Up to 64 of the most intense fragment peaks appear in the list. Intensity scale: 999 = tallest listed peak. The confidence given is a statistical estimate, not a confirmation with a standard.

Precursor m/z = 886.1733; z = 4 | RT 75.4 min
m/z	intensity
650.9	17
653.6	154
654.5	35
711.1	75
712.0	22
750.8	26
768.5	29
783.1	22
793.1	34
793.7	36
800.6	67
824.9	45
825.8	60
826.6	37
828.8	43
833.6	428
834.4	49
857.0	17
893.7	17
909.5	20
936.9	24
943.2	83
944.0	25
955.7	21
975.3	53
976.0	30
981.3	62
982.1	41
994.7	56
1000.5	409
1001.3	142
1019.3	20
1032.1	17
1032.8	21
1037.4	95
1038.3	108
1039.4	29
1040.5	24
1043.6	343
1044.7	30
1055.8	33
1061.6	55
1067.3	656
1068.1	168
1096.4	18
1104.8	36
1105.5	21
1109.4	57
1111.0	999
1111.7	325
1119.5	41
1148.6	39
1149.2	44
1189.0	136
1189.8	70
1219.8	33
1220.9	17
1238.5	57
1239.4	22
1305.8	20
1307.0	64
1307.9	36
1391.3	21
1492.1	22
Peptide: VLMAEGDTIHVGQEIYHIDDGSRAETEVEEAK
ID confidence: 0.99
Mods: none | Elemental formula: C150H237N41O56S | Theoretical neutral mass: 3540.6679 Da | Mass error: -1.1 ppm | Matched intensity: 49% | Bonds covered: 6 of 31 | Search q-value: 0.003 | Organism: Mesomycoplasma hyopneumoniae | Precursor neutral mass: 3540.664 Da | Residues the ladder does not order: V1-L2, M3-A4, G6-D7, T8-V11, G12-D20, G21-K32
Fragment annotation: 653.6 (y12²⁺), 1189.0 (y21²⁺), 943.2 (y25³⁺), 1000.5 (y27³⁺), 1043.6 (y28³⁺), 1111.0 (y30³⁺), 1037.4 (y28-H2O³⁺), 1067.3 (y29³⁺ or b10)

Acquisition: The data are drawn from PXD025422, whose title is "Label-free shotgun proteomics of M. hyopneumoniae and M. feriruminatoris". The study's record names Mesomycoplasma hyopneumoniae 232 and Mycoplasma feriruminatoris. Sample conditions: strain: 232; material: cells; medium: Hayflick medium without glucose with 0.5% sodium pyruvate; time: 48 h growth. Digestion was done with trypsin. Instrument and fragmentation method: LTQ Orbitrap Velos, CID. Low-resolution MS/MS; allow 0.5 m/z on fragment masses.